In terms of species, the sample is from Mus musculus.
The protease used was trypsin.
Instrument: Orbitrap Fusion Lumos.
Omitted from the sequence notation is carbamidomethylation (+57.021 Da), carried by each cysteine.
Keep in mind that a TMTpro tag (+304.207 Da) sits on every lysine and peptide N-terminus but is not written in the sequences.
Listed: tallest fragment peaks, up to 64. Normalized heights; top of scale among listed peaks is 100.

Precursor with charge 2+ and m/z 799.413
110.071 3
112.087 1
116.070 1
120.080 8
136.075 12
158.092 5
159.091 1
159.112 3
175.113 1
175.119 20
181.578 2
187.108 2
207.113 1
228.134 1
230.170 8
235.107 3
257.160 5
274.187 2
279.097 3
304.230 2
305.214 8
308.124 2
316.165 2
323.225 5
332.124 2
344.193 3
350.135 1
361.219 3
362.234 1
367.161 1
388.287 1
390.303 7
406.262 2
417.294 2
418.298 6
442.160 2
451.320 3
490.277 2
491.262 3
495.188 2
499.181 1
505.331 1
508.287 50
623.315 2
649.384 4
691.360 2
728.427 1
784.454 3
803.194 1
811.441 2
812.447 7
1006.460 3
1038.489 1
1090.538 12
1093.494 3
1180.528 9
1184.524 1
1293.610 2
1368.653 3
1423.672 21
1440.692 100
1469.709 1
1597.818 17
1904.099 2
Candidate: LSSGYYDFSVR
Probability: 99%
Elemental formula: C67[13C]7H109N15[15N]2O22; Calculated monoisotopic mass: 1596.8109 Da; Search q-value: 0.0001; Protein: Dolichyl-diphosphooligosaccharide--protein glycosyltransferase subunit 2 (Rpn2, Q9DBG6); Position in protein: 341-351; Precursor neutral mass: 1596.811 Da; Residues the ladder does not order: none
Peaks accounted for: 175.119 y1, 274.187 y2, 361.219 y3, 508.287 y4, 623.315 y5, 1006.460 y8, 1093.494 y9, 1180.528 y10, 418.298 b1, 505.331 b2, 649.384 b4, 812.447 b5, 1090.538 b7, 158.092 y1-NH3, 257.160 y2-NH3, 344.193 y3-NH3, 490.277 y4-H2O, 491.262 y4-NH3, 390.303 a1, 784.454 a5, 1597.818 precursor, 159.112 int. SV-CO, 187.108 int. SV, 207.113 int. FS-CO, 235.107 int. FS, 279.097 int. YD, 308.124 int. SGY, 332.124 int. DFS-H2O, 350.135 int. DFS, 442.160 int. YYD, 499.181 int. GYYD, 112.087 immonium R-NH3, 120.080 immonium F, 136.075 immonium Y, 305.214 whole tag